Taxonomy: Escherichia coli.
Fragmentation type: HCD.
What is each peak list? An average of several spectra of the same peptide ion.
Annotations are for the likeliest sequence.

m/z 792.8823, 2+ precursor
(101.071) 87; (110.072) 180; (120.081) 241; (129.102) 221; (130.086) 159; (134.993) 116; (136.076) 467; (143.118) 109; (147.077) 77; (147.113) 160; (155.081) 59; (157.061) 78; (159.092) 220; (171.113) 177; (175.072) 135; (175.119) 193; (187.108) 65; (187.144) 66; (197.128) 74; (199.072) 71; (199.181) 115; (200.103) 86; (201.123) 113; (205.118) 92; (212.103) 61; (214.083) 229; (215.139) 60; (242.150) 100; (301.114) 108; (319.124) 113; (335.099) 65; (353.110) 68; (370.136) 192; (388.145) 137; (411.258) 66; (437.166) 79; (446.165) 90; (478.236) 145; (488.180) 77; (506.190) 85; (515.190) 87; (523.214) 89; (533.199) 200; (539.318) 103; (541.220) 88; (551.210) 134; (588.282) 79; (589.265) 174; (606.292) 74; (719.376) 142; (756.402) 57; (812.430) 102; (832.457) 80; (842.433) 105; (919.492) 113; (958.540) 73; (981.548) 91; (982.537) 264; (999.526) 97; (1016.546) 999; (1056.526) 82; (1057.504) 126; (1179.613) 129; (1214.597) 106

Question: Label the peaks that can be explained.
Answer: 205.118 (y1 +K[Carboxymethyl]), 478.236 (y3 +C[Carbamidomethyl]L), 606.292 (y4 +Q), 719.376 (y5 +L), 832.457 (y6 +L), 919.492 (y7 +S), 1016.546 (y8 +P), 1179.613 (y9 +Y), 175.072 (b2 +SS), 319.124 (b4 +GS), 187.108 (y1-18), 588.282 (y4-18), 589.265 (y4-17), 999.526 (y8-17), 157.061 (b2-18), 214.083 (b3-18), 301.114 (b4-18), 388.145 (b5-18), 551.210 (b6-18), 147.077 (a2), 201.123 (int(SL)), 242.150 (int(LQ)), 411.258 (int(PSLL)), 539.318 (int(PSLLQ)), 101.071 (immonium Q), 136.076 (immonium Y)

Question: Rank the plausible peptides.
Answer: SSGSSYPSLLQC[Carbamidomethyl]LK[Carboxymethyl]
Estimated confidence: secure

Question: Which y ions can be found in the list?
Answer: y1, y3, y4, y5, y6, y7, y8 and y9.

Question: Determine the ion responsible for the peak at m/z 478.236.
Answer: That's y3 at m/z 478.236, in other words the last 3 residues (CLK), charge 1+.

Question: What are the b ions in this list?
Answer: b2 and b4.